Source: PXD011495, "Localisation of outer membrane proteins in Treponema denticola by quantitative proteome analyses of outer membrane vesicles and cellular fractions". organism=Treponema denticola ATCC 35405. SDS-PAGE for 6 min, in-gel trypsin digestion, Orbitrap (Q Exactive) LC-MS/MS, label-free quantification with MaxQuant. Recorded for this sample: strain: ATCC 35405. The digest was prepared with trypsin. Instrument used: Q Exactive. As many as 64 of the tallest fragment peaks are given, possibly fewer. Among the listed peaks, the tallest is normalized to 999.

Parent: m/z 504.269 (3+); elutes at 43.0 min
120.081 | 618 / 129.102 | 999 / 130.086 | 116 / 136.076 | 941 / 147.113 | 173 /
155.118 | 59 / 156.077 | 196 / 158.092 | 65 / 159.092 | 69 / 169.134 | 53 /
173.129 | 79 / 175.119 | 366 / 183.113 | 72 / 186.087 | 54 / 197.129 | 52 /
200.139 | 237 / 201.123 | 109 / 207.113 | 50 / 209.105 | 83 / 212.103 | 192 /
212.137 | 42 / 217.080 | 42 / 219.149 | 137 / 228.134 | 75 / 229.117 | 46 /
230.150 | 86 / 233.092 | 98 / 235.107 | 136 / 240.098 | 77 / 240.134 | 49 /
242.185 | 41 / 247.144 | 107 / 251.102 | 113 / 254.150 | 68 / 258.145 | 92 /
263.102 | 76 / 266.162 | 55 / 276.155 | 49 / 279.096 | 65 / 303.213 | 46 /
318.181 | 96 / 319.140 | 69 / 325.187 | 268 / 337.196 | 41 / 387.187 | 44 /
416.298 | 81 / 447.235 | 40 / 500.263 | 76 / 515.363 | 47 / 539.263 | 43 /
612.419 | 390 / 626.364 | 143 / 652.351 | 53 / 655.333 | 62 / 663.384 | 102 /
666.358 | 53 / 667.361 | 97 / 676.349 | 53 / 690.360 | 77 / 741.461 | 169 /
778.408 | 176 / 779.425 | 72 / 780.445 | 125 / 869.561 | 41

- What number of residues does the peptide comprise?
  Residue count: 12.

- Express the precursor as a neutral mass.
  A neutral mass of 1509.785 Da follows from (m/z − 1.00728) × 3.

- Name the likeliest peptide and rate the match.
  YDFDTKEPVLKR (prob. 99%)

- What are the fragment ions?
  F immonium	120.081
Y immonium	136.076
y1-NH3	158.092
y1	175.119
y3-NH3^2+	200.139
a2	251.102
b2	279.096
y2	303.213
y3	416.298
y4	515.363
y5	612.419
y6	741.461
y7	869.561

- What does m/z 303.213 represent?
  Ion: y2. m/z: 303.213. Corresponds to the last 2 residues (KR), charge 1+.

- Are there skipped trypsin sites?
  2 missed: after K6 and K11.

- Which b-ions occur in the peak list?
  b2.

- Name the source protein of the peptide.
  Mannosylglycerate hydrolase MGH1-like glycoside hydrolase domain-containing protein (TDE_0996, Q73P04), residues 97 to 108.